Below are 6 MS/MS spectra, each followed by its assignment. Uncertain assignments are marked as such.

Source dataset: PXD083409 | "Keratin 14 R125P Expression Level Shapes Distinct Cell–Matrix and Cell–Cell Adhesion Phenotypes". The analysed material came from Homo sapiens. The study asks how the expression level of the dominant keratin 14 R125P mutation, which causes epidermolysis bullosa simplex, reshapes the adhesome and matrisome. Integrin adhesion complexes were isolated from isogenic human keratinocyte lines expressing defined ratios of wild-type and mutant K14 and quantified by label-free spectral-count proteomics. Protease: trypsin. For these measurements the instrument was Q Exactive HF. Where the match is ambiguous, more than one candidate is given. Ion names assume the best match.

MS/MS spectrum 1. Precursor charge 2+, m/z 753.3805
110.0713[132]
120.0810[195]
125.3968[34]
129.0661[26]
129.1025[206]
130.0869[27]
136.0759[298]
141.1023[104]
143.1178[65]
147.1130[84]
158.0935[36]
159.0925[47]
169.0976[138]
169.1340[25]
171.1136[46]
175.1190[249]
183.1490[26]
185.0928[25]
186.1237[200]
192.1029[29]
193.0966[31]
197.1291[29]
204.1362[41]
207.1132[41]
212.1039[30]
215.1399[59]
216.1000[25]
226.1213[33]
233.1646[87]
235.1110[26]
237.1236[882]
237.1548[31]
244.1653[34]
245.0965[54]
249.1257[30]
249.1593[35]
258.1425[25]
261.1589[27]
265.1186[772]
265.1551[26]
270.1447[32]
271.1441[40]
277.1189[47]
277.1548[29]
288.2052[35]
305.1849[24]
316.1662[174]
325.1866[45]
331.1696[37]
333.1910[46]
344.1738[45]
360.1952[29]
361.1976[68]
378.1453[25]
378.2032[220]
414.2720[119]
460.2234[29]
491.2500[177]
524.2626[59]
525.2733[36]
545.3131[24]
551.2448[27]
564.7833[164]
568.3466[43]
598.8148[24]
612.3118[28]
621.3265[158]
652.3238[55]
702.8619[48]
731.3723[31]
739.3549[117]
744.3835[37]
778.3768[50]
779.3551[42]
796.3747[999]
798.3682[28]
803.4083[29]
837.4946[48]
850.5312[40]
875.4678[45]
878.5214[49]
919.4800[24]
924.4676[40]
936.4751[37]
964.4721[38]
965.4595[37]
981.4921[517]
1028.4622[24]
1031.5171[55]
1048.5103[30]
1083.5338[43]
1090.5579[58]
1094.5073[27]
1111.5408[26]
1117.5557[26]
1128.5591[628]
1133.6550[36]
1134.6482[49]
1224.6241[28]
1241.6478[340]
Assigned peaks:
  175.1190 y1
  361.1976 y2
  524.2626 y3
  652.3238 y4
  739.3549 y5
  796.3747 y6
  981.4921 y7
  491.2500 y7 2+
  1128.5591 y8
  564.7833 y8 2+
  1241.6478 y9
  621.3265 y9 2+
  702.8619 y10 2+
  265.1186 b2
  378.2032 b3
  525.2733 b4
  158.0935 y1-NH3
  344.1738 y2-NH3
  779.3551 y6-NH3
  1111.5408 y8-NH3
  1224.6241 y9-NH3
  360.1952 b3-H2O
  237.1236 a2
  744.3835 parent-H2O 2+
  216.1000 int. SQ
  233.1646 int. LF-CO
  249.1593 int. YL-CO
  261.1589 int. LF
  277.1548 int. YL
  333.1910 int. FK(+57.02)
  120.0810 Imm-F
  136.0759 Imm-Y
  159.0925 Imm-W
Best match: TYLFK(+57.02)GSQYWR
Assignment confidence: 90%

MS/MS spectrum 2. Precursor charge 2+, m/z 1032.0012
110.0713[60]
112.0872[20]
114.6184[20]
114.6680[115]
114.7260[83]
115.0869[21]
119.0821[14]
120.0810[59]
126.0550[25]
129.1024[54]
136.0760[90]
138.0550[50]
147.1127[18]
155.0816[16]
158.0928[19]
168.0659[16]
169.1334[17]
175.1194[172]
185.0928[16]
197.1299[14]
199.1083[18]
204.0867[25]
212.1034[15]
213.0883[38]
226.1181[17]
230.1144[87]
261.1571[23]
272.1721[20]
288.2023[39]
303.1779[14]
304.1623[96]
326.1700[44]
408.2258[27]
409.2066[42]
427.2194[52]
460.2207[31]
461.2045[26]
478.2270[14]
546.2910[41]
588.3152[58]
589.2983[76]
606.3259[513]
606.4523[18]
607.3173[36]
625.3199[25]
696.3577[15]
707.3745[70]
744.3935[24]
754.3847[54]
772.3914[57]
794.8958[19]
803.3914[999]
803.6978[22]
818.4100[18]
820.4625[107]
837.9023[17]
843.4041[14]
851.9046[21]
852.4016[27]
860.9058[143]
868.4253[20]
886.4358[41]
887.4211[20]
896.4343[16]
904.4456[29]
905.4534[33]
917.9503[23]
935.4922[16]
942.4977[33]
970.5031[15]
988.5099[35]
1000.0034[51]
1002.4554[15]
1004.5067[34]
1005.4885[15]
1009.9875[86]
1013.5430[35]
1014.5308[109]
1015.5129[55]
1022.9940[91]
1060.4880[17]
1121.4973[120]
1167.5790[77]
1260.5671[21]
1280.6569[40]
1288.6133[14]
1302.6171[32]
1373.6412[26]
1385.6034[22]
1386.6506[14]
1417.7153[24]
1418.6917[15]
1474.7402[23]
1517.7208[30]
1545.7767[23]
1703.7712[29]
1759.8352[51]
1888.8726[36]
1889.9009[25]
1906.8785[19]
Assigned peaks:
  175.1194 y1
  304.1623 y2
  546.2910 y4
  1121.4973 y9
  803.3914 y13 2+
  860.9058 y14 2+
  230.1144 b2
  942.4977 b8
  1517.7208 b13
  1759.8352 b15
  1888.8726 b16
  158.0928 y1-NH3
  1260.5671 y10-NH3
  1703.7712 y14-NH3
  851.9046 y14-H2O 2+
  852.4016 y14-NH3 2+
  212.1034 b2-H2O
  213.0883 b2-NH3
  326.1700 b3-NH3
  1022.9940 parent-H2O 2+
  461.2045 int. MSEL
  112.0872 Imm-R-NH3
Best match: TQIN(+0.98)SQLRPMMSELEER
Assignment confidence: 85%
Next best: other (15%)

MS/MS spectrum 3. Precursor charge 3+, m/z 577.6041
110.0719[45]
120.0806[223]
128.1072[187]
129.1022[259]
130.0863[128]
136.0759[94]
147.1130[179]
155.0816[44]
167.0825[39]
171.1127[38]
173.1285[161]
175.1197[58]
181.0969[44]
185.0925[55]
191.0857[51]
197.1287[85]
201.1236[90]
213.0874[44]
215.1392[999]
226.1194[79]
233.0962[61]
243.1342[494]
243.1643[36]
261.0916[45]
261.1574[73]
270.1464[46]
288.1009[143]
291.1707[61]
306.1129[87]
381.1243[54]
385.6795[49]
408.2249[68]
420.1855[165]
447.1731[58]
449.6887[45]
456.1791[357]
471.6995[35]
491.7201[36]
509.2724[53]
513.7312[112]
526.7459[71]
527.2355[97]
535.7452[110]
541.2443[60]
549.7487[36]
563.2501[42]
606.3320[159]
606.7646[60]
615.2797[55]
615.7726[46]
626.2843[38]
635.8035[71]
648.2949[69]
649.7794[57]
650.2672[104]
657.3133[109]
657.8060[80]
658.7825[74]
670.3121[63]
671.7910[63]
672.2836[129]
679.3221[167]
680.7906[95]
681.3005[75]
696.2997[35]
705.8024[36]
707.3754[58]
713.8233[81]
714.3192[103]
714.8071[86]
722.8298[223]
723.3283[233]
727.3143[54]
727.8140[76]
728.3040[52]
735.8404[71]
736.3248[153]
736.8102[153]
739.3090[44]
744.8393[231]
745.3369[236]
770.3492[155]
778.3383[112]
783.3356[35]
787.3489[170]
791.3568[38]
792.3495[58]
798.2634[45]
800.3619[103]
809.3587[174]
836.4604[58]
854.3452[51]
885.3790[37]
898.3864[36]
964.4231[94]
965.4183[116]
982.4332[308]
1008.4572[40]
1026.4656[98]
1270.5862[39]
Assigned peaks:
  147.1130 y1
  261.1574 y2
  408.2249 y3
  509.2724 y4
  707.3754 y6
  535.7452 y9 2+
  635.8035 y11 2+
  679.3221 y12 2+
  744.8393 y13 2+
  809.3587 y14 2+
  243.1342 b2
  129.1022 y1-H2O
  130.0863 y1-NH3
  526.7459 y9-H2O 2+
  527.2355 y9-NH3 2+
  670.3121 y12-H2O 2+
  735.8404 y13-H2O 2+
  736.3248 y13-NH3 2+
  800.3619 y14-H2O 2+
  215.1392 a2
  288.1009 int. MSS-H2O
  306.1129 int. MSS
  120.0806 Imm-F
  745.3369 y13 2+ M+1
Best match: LEMSSLPDLTPTFNK with a calcium ion in place of two protons (+37.947 Da) (unlocalised)
Assignment confidence: 90%

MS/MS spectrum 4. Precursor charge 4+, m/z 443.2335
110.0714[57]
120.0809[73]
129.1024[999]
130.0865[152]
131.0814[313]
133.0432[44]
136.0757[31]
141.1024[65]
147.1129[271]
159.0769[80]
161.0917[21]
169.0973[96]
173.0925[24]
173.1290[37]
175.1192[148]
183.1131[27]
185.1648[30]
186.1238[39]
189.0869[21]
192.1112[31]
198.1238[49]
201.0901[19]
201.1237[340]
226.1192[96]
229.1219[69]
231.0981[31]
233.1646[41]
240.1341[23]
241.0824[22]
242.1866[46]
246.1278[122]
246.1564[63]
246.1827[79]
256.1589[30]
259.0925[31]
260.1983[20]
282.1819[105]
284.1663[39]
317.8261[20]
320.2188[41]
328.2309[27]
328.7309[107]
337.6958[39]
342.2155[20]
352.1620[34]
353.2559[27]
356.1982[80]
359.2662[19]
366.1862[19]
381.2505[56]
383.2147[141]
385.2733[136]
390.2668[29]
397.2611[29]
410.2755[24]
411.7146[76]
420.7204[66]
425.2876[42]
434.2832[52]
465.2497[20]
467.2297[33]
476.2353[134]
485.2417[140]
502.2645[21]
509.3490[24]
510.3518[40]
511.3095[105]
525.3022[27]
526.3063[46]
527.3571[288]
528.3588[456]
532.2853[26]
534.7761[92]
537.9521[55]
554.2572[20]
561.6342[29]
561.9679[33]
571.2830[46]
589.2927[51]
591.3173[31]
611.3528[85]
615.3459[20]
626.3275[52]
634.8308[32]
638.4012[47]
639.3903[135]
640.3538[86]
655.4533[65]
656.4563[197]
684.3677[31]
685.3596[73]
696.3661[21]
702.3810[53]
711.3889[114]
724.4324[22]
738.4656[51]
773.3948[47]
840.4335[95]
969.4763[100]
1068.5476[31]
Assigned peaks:
  175.1192 y1
  246.1564 y2
  383.2147 y3
  192.1112 y3 2+
  511.3095 y4
  256.1589 y4 2+
  640.3538 y5
  711.3889 y6
  356.1982 y6 2+
  840.4335 y7
  420.7204 y7 2+
  969.4763 y8
  485.2417 y8 2+
  1068.5476 y9
  534.7761 y9 2+
  591.3173 y10 2+
  634.8308 y11 2+
  685.3596 y12 2+
  537.9521 y14 3+
  561.6342 y15 3+
  159.0769 b2
  502.2645 b5
  589.2927 b6
  702.3810 b7
  366.1862 y3-NH3
  411.7146 y7-H2O 2+
  476.2353 y8-H2O 2+
  626.3275 y11-NH3 2+
  571.2830 b6-H2O
  684.3677 b7-H2O
  131.0814 a2
  110.0714 Imm-H
  561.9679 y15 3+ M+1
Best match: SAGK(+57.02)TSLVEEAEKHAR
Assignment confidence: 75%
Next best: other (25%)

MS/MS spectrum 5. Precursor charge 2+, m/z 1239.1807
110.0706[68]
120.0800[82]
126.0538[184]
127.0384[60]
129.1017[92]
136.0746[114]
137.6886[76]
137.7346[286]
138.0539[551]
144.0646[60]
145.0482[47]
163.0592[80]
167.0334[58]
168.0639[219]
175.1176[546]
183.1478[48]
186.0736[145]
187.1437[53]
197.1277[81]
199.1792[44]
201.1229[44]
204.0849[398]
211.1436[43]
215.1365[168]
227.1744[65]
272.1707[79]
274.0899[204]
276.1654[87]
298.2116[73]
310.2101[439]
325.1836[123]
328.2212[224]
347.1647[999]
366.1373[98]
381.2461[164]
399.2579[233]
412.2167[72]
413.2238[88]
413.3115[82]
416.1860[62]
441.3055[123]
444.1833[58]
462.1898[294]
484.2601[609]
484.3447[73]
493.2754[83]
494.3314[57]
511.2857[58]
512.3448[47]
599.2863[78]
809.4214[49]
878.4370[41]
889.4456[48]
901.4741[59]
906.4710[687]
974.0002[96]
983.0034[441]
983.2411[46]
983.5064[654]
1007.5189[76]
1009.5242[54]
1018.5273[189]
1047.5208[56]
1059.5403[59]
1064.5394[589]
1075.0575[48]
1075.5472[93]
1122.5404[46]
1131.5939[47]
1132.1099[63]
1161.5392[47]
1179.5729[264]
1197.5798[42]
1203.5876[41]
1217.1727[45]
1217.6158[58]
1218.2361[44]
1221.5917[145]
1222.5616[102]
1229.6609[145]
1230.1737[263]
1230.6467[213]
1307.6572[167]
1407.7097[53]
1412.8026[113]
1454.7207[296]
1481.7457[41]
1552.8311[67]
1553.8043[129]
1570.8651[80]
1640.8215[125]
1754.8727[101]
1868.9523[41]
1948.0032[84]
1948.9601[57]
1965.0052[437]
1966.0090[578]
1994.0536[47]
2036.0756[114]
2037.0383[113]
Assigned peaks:
  175.1176 y1
  276.1654 y2
  413.2238 y3
  484.2601 y4
  599.2863 y5
  809.4214 y7
  906.4710 y8
  1007.5189 y9
  1064.5394 y10
  1179.5729 y11
  1307.6572 y12
  1454.7207 y13
  1553.8043 y14
  1640.8215 y15
  1754.8727 y16
  1965.0052 y18
  983.0034 y18 2+
  2036.0756 y19
  1018.5273 y19 2+
  1075.0575 y20 2+
  1131.5939 y21 2+
  215.1365 b2
  328.2212 b3
  441.3055 b4
  512.3448 b5
  1412.8026 b13
  1570.8651 b15
  889.4456 y8-NH3
  1047.5208 y10-NH3
  1161.5392 y11-H2O
  1948.0032 y18-NH3
  974.0002 y18-H2O 2+
  1009.5242 y19-H2O 2+
  197.1277 b2-H2O
  310.2101 b3-H2O
  494.3314 b5-H2O
  187.1437 a2
  413.3115 a4
  484.3447 a5
  1229.6609 parent-H2O 2+
  1230.1737 parent-NH3 2+
  183.1478 int. PL-CO
  199.1792 int. LL-CO
  211.1436 int. PL
  227.1744 int. LL
  298.2116 int. LLA
  325.1836 int. PLN
  399.2579 int. TLLA
  412.2167 int. PLNS
  511.2857 int. PLNSV
  110.0706 Imm-H
  120.0800 Imm-F
  983.5064 y18 2+ M+1
  1966.0090 y18 M+1
Best match: LTLLAPLNSVFKDGTPPIDAHTR at M+1
Assignment confidence: 99%

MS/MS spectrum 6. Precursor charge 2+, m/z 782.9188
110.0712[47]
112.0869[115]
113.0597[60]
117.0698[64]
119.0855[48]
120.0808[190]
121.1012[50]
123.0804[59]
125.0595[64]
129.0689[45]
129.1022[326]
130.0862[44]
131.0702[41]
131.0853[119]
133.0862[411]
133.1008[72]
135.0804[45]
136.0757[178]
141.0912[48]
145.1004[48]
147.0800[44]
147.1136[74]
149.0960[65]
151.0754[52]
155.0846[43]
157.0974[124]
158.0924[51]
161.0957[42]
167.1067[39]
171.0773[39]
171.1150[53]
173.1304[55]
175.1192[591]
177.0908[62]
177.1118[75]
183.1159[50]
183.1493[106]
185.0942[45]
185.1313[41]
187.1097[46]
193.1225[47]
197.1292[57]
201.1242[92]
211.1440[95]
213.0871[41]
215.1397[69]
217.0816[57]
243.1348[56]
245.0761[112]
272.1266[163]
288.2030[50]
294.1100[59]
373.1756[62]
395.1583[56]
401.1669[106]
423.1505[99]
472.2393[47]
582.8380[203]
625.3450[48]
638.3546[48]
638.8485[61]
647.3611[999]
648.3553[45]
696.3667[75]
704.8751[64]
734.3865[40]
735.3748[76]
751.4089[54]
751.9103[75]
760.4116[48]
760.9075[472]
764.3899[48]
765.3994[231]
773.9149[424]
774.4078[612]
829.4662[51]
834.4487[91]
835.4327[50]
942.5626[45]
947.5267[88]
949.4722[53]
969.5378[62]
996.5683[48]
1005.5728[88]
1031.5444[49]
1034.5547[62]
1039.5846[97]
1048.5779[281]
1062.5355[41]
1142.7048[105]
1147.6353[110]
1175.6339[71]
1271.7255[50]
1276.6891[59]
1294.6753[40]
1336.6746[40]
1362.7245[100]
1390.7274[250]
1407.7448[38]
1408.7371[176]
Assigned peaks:
  175.1192 y1
  942.5626 y8
  1142.7048 y10
  647.3611 y11 2+
  1408.7371 y12
  704.8751 y12 2+
  157.0974 b2
  272.1266 b3
  423.1505 b4
  835.4327 b8
  949.4722 b9
  1062.5355 b10
  1175.6339 b11
  1276.6891 b12
  1390.7274 b13
  158.0924 y1-NH3
  373.1756 y3-NH3
  638.3546 y11-H2O 2+
  638.8485 y11-NH3 2+
  696.3667 y12-NH3 2+
  129.1022 a2
  395.1583 a4
  1034.5547 a10
  1147.6353 a11
  1362.7245 a13
  773.9149 parent-H2O 2+
  774.4078 parent-NH3 2+
  173.1304 int. VT-CO
  197.1292 int. TI-H2O
  201.1242 int. VT
  215.1397 int. TI
  112.0869 Imm-R-NH3
Best match: GVDEVTIVNILTNR with a sodium ion in place of a proton (+21.982 Da); the site is not settled
Assignment confidence: 90%